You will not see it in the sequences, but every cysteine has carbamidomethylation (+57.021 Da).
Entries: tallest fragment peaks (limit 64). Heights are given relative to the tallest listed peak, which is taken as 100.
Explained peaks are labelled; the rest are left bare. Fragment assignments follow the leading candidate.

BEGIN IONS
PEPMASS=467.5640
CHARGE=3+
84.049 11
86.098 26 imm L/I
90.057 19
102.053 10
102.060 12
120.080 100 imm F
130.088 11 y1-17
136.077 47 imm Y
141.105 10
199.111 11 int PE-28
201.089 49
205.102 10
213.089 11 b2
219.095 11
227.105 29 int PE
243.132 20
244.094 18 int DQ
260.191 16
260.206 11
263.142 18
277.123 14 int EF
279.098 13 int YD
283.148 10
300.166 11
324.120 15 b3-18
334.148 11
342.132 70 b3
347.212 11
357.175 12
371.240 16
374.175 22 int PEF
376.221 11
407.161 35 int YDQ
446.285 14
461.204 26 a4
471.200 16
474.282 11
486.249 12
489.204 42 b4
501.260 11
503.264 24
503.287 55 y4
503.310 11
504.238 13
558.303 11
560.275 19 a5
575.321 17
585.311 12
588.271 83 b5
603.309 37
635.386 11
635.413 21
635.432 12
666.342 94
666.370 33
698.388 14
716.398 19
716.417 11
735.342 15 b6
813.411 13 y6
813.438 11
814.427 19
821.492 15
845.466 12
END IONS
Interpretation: DPEFVFYDQLK [99%]
Elemental formula: C67H93N13O20
Calculated mass: 1399.6660 Da
Precursor error: +3.0 ppm
Explained intensity: 48%
Source protein: BOS complex subunit NCLN (NCLN, Q969V3)
Precursor neutral mass: 1399.670 Da

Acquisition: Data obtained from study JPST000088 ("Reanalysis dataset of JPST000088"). Organism: Homo sapiens. The peptides come from proteins digested with trypsin. Measurements were performed with TripleTOF 5600 as the instrument.